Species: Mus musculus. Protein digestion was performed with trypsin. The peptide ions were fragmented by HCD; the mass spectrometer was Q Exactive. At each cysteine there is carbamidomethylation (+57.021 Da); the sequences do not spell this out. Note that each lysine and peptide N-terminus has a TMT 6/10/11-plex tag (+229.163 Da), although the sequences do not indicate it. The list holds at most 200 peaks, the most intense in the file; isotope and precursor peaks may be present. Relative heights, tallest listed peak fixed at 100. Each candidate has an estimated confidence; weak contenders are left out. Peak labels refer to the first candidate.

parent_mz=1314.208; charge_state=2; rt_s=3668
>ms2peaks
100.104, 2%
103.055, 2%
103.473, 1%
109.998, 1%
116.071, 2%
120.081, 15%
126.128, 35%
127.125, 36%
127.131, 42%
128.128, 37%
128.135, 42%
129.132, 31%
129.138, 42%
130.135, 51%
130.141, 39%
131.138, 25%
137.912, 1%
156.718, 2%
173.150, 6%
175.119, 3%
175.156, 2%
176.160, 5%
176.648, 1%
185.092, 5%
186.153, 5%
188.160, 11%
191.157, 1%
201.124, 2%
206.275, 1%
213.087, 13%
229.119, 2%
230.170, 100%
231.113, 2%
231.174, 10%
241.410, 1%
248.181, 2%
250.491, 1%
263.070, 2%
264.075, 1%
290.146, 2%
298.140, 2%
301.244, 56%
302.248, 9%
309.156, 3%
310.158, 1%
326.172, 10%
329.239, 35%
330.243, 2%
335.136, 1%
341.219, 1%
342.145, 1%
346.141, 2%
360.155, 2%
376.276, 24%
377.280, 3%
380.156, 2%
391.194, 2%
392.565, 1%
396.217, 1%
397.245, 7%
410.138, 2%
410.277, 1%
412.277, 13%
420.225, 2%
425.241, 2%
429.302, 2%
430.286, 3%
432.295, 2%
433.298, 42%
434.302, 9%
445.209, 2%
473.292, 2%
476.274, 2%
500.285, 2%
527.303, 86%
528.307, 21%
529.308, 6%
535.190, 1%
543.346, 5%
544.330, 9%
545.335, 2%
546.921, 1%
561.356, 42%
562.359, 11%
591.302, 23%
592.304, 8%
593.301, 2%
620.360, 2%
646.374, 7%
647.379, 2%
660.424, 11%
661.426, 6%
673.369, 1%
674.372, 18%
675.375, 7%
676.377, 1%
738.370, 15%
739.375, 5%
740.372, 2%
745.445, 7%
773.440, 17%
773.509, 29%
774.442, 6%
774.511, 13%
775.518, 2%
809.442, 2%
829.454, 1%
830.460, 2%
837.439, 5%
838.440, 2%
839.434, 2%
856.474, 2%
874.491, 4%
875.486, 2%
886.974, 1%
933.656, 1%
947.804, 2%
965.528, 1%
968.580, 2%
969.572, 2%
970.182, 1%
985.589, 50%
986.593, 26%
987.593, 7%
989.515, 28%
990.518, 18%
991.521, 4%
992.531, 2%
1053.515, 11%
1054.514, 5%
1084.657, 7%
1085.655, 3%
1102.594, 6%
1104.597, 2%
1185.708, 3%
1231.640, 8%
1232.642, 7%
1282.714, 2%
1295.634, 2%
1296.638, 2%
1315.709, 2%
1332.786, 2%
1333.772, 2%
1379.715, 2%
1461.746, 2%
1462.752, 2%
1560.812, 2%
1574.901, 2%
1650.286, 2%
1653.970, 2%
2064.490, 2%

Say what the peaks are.
immonium F (120.081) | tag reporter (126.128) | tag reporter (127.125) | tag reporter (127.131) | tag reporter (128.128) | tag reporter (128.135) | tag reporter (129.132) | tag reporter (129.138) | tag reporter (130.135) | tag reporter (130.141) | tag reporter (131.138) | int. PD-CO (185.092) | int. VT (201.124) | int. PD (213.087) | int. DL (229.119) | cleaved tag (230.170) | cleaved tag M+1 (231.174) | int. M(ox)D (263.070) | a1 (301.244) | a1 M+1 (302.248) | int. PDL (326.172) | b1 (329.239) | b1 M+1 (330.243) | int. LVQ (341.219) | y1 (376.276) | y1 M+1 (377.280) | int. M(ox)DF (410.138) | b2-CH4SO (412.277) | int. VPDL (425.241) | y2 (433.298) | y2 M+1 (434.302) | b2 (476.274) | b3-CH4SO (527.303) | b3-CH4SO M+1 (528.307) | b3-CH4SO M+2 (529.308) | y3-H2O (543.346) | y3-NH3 (544.330) | y3-NH3 M+1 (545.335) | y3 (561.356) | y3 M+1 (562.359) | b3 (591.302) | b3 M+1 (592.304) | y4 (660.424) | y4 M+1 (661.426) | b4-CH4SO (674.372) | b4-CH4SO M+1 (675.375) | b4-CH4SO M+2 (676.377) | b4 (738.370) | b4 M+1 (739.375) | b4 M+2 (740.372) | b5-CH4SO (773.440) | y5 (773.509) | b5-CH4SO M+1 (774.442) | y5 M+1 (774.511) | y5 M+2 (775.518) | a5 (809.442) | b5 (837.439) | b5 M+1 (838.440) | b6-CH4SO (874.491) | b6-CH4SO M+1 (875.486) | y7 (985.589) | y7 M+1 (986.593) | y7 M+2 (987.593) | b7-CH4SO (989.515) | b7-CH4SO M+1 (990.518) | b7-CH4SO M+2 (991.521) | b7-CH4SO M+3 (992.531) | b7 (1053.515) | b7 M+1 (1054.514) | y8 (1084.657) | y8 M+1 (1085.655) | b8-CH4SO (1102.594) | y9 (1185.708) | b9-CH4SO (1231.640) | b9-CH4SO M+1 (1232.642) | b9 (1295.634) | b9 M+1 (1296.638) | y10 (1332.786) | y12 (1574.901)

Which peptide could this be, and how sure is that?
VM(ox)DFVTDLEFTVPDLVQGK
Estimated confidence: confident, 99%

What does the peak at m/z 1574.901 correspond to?
Peak at m/z 1574.901, assigned y12: the last 12 residues (LEFTVPDLVQGK), charge 1+.

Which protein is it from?
Titin (Ttn, A2ASS6), residues 15326 to 15344.

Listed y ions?
y1, y2, y3, y4, y5, y7, y8, y9, y10 and y12.

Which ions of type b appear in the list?
b1, b2, b3, b4, b5, b7 and b9.